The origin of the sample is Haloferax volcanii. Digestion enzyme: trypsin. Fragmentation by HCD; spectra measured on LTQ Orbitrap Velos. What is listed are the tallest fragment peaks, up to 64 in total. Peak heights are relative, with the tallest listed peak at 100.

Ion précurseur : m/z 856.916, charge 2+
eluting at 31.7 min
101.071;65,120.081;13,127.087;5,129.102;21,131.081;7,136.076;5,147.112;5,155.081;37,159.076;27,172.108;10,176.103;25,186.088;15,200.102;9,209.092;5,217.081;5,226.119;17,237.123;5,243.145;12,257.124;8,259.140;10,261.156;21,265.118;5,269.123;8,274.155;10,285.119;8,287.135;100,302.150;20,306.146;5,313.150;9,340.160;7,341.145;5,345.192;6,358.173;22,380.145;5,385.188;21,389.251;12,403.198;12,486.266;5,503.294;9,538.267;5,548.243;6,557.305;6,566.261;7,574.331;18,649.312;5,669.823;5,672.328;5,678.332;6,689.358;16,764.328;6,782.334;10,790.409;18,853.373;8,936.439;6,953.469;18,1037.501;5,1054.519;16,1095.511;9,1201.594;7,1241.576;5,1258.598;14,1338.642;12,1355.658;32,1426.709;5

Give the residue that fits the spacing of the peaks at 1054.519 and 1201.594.
The residue mass of phenylalanine (F) is 147.068, which matches the gap of 147.075.

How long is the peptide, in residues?
Number of residues: 16.

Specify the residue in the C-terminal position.
Lysine (K).

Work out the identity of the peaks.
147.11 = y1, 261.16 = y2, 389.25 = y3, 503.29 = y4, 574.33 = y5, 689.36 = y6, 790.41 = y7, 953.47 = y8, 1054.52 = y9, 1201.59 = y10, 1258.60 = y11, 1355.66 = y12, 678.33 = y12²⁺, 1426.71 = y13, 159.08 = b2, 287.14 = b3, 358.17 = b4, 129.10 = y1-H2O, 243.15 = y2-H2O, 486.27 = y4-NH3, 557.31 = y5-NH3, 672.33 = y6-NH3, 936.44 = y8-NH3, 1241.58 = y11-NH3, 1338.64 = y12-NH3, 669.82 = y12-NH3²⁺, 269.12 = b3-H2O, 340.16 = b4-H2O, 341.15 = b4-NH3, 131.08 = a2, 259.14 = a3, 127.09 = int. PG-CO, 155.08 = int. PG, 172.11 = int. QA-CO, 186.09 = int. GQ, 200.10 = int. QA, 217.08 = int. TD, 226.12 = int. APG, 237.12 = int. TY-CO, 257.12 = int. GQA, 265.12 = int. TY, 302.15 = int. PGF, 306.15 = int. GFT, 380.15 = int. YTD, 403.20 = int. PGFT, 566.26 = int. PGFTY, 101.07 = imm. Q, 120.08 = imm. F, 136.08 = imm. Y

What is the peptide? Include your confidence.
1. TGQAPGFTYTDANKNK - firm